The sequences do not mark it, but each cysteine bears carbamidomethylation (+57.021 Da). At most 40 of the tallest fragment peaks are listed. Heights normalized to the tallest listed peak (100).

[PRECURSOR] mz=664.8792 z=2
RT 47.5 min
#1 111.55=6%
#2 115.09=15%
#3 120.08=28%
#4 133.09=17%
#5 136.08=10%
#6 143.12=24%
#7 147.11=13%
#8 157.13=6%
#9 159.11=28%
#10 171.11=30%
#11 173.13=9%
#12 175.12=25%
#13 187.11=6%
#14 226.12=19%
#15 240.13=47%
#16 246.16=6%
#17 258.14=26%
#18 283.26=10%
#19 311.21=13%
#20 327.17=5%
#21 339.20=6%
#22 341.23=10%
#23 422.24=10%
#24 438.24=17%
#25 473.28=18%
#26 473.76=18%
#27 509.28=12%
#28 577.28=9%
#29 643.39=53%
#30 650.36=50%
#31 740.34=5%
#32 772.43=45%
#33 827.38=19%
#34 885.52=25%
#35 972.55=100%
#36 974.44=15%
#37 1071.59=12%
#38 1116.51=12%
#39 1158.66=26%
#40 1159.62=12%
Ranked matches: {"VASVSLEGLNLAR": 0.99}
Share of listed intensity explained: 58%
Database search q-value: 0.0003
Protein match: Liprin-alpha-2 (Ppfia2, Q8BSS9)
Protein positions: 685-697
Taxon: Mus musculus
Order not fixed by the main ion series: V1-A2, G8-L9, N10-L11
Ions assigned:
#1 111.55=6% "?"
#2 115.09=15% "?"
#3 120.08=28% "?"
#4 133.09=17% "?"
#5 136.08=10% "?"
#6 143.12=24% "a2"
#7 147.11=13% "?"
#8 157.13=6% "?"
#9 159.11=28% "int SV-CO"
#10 171.11=30% "b2"
#11 173.13=9% "?"
#12 175.12=25% "y1"
#13 187.11=6% "int SV"
#14 226.12=19% "?"
#15 240.13=47% "b3-H2O"
#16 246.16=6% "y2"
#17 258.14=26% "b3"
#18 283.26=10% "?"
#19 311.21=13% "?"
#20 327.17=5% "?"
#21 339.20=6% "b4-H2O"
#22 341.23=10% "y3-H2O"
#23 422.24=10% "?"
#24 438.24=17% "?"
#25 473.28=18% "y4"
#26 473.76=18% "?"
#27 509.28=12% "?"
#28 577.28=9% "?"
#29 643.39=53% "y6"
#30 650.36=50% "?"
#31 740.34=5% "?"
#32 772.43=45% "y7"
#33 827.38=19% "?"
#34 885.52=25% "y8"
#35 972.55=100% "y9"
#36 974.44=15% "?"
#37 1071.59=12% "?"
#38 1116.51=12% "?"
#39 1158.66=26% "y11"
#40 1159.62=12% "?"

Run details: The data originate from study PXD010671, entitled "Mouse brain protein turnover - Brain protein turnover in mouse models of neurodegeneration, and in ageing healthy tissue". The specimen is from Mus musculus. Sample conditions: medium: heavy lysine (13C6-lysine) diet. Enzymatic digestion was performed using trypsin. Recorded with HCD fragmentation (instrument: Q Exactive).